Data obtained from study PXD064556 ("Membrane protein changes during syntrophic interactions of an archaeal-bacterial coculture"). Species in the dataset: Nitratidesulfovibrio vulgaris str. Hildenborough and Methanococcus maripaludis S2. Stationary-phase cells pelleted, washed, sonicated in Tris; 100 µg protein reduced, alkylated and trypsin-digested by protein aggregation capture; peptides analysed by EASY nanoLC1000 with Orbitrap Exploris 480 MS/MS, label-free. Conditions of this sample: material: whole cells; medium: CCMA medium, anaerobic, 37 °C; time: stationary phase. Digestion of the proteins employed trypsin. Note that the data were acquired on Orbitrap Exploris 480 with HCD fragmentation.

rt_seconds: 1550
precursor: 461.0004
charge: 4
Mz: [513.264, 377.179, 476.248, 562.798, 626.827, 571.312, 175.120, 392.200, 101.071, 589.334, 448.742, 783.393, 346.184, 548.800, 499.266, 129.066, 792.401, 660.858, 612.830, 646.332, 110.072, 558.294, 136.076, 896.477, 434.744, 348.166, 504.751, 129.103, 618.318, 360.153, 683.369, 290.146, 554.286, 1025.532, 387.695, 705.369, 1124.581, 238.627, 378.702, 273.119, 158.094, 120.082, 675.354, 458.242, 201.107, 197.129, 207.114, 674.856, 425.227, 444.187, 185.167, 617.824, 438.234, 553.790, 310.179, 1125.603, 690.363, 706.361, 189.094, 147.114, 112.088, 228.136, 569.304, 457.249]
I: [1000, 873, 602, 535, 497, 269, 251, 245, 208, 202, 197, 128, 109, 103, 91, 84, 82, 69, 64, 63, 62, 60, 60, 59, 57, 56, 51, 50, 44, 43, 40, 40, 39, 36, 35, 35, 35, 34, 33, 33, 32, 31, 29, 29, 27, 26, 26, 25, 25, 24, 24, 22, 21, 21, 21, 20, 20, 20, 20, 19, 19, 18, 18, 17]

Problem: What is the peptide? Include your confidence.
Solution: IRDFNHLEVQIVSDR (high, 99%)

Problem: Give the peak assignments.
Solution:
- 101.071: immonium Q
- 110.072: immonium H
- 112.088: immonium R-17
- 120.082: immonium F
- 158.094: y(1)-17
- 175.120: y(1)
- 189.094: y(3)^2
- 228.136: int(VQ)
- 238.627: y(4)^2
- 273.119: y(2)-17
- 290.146: y(2)
- 360.153: y(3)-17
- 377.179: y(3)
- 392.200: b(6)^2
- 448.742: b(7)^2
- 458.242: y(4)-18
- 476.248: y(4)
- 504.751: b(8)-17^2
- 513.264: b(8)^2
- 553.790: b(9)-18^2
- 554.286: b(9)-17^2
- 562.798: b(9)^2
- 589.334: y(5)
- 617.824: b(10)-18^2
- 618.318: b(10)-17^2
- 626.827: b(10)^2
- 646.332: b(5)
- 674.856: b(11)-17^2
- 675.354: b(11)-17^2 M+1
- 683.369: b(11)^2
- 783.393: b(6)
- 896.477: b(7)
- 1124.581: b(9)